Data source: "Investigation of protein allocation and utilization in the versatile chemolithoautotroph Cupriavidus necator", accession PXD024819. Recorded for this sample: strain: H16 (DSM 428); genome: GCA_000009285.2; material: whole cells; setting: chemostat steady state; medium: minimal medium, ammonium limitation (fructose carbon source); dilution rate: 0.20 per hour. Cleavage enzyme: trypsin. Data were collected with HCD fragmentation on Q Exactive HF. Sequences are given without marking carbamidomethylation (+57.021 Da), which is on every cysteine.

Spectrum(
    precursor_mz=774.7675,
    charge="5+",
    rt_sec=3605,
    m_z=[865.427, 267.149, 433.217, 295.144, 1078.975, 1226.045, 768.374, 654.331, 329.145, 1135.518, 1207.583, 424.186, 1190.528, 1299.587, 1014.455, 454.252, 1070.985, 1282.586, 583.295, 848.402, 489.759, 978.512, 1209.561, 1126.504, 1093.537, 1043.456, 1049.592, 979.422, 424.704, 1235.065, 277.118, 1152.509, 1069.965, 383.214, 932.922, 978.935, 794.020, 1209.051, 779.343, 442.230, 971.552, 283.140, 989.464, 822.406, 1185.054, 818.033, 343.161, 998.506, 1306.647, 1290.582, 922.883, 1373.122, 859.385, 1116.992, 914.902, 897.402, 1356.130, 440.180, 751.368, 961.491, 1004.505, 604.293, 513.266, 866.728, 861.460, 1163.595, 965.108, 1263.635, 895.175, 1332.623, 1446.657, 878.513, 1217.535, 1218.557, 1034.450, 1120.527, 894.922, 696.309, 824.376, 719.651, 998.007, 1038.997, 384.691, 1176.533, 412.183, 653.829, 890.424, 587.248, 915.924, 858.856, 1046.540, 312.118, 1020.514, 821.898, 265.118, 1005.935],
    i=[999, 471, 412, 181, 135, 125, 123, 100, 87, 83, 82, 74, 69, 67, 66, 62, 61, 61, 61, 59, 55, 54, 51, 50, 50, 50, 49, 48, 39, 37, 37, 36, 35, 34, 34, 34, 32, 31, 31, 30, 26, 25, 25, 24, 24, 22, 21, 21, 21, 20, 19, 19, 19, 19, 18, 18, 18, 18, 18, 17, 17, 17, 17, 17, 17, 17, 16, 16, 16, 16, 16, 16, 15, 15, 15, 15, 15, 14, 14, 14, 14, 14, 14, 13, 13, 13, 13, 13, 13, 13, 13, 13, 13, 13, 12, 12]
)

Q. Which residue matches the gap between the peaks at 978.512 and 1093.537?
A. gap=115.025; residue=aspartate (D); residue mass=115.027

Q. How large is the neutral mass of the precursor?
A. Multiplying (m/z − 1.00728) by 5 gives a neutral mass of 3868.801 Da.

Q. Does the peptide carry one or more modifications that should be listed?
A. No, nothing to report.

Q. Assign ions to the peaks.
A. y3 +HAR (383.214), y4 +A (454.252), y5 +E (583.295), y6 +A (654.331), y7 +N (768.374), y7++ (384.691), y8 +P (865.427), y8++ (433.217), y9 +L (978.512), y9++ (489.759), y10 +D (1093.537), y11 +N (1207.583), y11++ (604.293), y12 +V (1306.647), y12++ (653.829), b2 +FF (295.144), b3 +E (424.186), b4 +Y (587.248), b19++ (1126.504), b20++ +Q (1190.528), b20+++ (794.020), b21++ +A (1226.045), b22++ +L (1282.586), b25++ +VND (1446.657), y8-NH3 (848.402), y8-NH3++ (424.704), y9-NH3 (961.491), b21-NH3++ (1217.535), a2 (267.149), int FE (277.118), int PNA (283.140), int VND (329.145), int NDL (343.161), int PNAE (412.183), int FEY (440.180), int ELQA (442.230)

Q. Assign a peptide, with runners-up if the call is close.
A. {"FFEYFNQHADCAVTAAHELQALVNDLPNAEAHAR": "99%"}

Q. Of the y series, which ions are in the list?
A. y3, y4, y5, y6, y7, y8, y9, y10, y11 and y12.